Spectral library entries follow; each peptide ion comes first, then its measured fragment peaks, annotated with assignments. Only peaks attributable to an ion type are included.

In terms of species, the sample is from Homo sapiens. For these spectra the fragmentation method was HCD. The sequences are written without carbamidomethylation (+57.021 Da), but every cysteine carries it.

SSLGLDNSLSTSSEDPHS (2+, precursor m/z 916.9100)
-----
{171.112, 4} (internal-LG)
{201.123, 4} (internal-SL)
{235.118, 31} (internal-PH)
{243.109, 26} (y2)
{270.144, 14} (b3-H2O)
{317.111, 4} (internal-DNS)
{322.151, 28} (y3-H2O)
{327.166, 10} (b4-H2O)
{340.161, 100} (y3)
{345.176, 24} (b4)
{399.222, 10} (internal-LGLD)
{430.266, 9} (a5)
{440.253, 4} (b5-H2O)
{455.188, 10} (y4)
{458.261, 5} (b5)
{555.277, 5} (b6-H2O)
{573.285, 4} (b6)
{584.233, 4} (y5)
{671.261, 14} (y6)
{757.340, 5} (b8-NH3)
{758.291, 25} (y7)
{774.351, 4} (b8)
{859.338, 24} (y8)
{946.373, 61} (y9)
{1059.452, 28} (y10)
{1146.491, 20} (y11)
{1260.540, 14} (y12)
{1358.553, 5} (y13-NH3)
{1375.554, 29} (y13)
{1545.668, 4} (y15)
-----
ID confidence: near certain